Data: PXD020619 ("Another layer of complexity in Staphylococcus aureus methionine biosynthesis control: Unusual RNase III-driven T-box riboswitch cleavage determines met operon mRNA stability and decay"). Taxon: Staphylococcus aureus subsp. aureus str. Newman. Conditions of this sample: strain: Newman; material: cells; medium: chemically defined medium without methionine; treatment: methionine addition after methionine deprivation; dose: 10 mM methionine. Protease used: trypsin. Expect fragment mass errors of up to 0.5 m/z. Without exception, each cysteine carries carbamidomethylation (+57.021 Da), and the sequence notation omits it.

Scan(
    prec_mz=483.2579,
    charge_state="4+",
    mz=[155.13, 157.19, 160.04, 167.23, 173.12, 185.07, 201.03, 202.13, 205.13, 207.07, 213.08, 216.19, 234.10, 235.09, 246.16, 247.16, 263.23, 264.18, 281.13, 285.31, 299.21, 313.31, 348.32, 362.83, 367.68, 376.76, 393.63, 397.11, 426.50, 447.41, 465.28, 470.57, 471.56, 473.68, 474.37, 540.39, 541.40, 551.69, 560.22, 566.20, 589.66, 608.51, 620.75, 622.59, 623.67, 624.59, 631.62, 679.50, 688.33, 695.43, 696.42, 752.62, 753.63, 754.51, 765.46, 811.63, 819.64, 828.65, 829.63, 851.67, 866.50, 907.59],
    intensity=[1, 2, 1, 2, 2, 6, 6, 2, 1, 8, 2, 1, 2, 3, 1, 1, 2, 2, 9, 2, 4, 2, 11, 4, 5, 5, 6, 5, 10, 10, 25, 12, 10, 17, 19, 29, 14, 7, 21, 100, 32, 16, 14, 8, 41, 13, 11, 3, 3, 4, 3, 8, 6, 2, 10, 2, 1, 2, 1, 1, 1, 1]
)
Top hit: TSHITIVVSDGK[Label:13C(6)15N(2)]EEAK[Label:13C(6)15N(2)]EA (prob. 35%)
Measured neutral mass: 1929.002 Da
Interpreted peaks: 426.50 = y4 or b8 2+, 540.39 = b5 or y10 2+, 589.66 = y11 2+, 623.67 = b12 2+, 752.62 = b7